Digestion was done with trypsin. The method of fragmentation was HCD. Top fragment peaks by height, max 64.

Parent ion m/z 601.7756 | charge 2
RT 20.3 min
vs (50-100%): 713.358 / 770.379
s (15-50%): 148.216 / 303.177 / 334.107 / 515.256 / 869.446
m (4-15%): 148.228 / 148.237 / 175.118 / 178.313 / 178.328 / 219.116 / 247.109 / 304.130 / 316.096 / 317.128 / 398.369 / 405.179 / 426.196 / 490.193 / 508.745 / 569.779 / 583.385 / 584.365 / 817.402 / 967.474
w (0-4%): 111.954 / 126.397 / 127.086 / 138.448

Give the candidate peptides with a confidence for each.
- GEM[+15.9949]VGPTPDQR | 0.99

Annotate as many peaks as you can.
ion	m/z
y1	175.118
int M[+15.9949]V-CO	219.116
int M[+15.9949]V	247.109
y2	303.177
int M[+15.9949]VG	304.130
b3-H2O	316.096
b3	334.107
b5-CH4SO	426.196
b5	490.193
y9^2	508.745
y4	515.256
p-CH4SO^2	569.779
y6	713.358
y7	770.379
y8	869.446